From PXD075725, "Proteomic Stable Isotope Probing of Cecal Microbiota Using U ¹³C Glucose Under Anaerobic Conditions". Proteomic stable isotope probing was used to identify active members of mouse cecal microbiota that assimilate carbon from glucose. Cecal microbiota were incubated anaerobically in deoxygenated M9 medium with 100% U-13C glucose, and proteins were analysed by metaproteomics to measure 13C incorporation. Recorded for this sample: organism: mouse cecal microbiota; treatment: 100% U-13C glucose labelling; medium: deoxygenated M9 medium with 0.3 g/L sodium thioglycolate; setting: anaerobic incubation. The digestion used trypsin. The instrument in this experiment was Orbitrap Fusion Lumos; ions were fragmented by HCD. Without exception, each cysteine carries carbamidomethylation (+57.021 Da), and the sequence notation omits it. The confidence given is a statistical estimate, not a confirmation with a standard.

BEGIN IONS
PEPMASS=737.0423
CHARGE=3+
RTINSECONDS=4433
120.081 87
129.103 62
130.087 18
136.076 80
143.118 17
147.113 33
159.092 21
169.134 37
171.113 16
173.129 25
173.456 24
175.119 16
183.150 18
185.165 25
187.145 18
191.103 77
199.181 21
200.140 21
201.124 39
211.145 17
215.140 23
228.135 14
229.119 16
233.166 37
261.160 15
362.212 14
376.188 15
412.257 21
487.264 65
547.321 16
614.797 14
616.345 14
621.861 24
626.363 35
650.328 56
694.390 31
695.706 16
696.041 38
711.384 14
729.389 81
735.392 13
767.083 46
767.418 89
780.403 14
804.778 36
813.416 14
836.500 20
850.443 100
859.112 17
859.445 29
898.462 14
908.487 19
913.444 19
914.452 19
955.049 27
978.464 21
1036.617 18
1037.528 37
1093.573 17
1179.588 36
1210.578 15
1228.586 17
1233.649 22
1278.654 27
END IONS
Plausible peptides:
  EPGKFGLSDLDSIISYGASPR	0.90
Chemical formula: C98H153N25O33 | Theoretical neutral mass: 2208.1063 Da | Mass error: -0.5 ppm | Intensity explained: 30% | Bonds covered: 5 of 20 | Precursor neutral mass: 2208.105 Da | Residues whose order the peaks leave open: E1-L7, S8-I13, I14-S15, G17-P20
Fragment matches:
175.119  y1
487.264  y5
650.328  y6
850.443  y8
729.389  b7
780.403  b15^2+
711.384  b7-H2O
913.444  b9-H2O
1228.586  b12-H2O
614.797  b12-H2O^2+
120.081  imm(F)
136.076  imm(Y)
914.452  b9-H2O M+1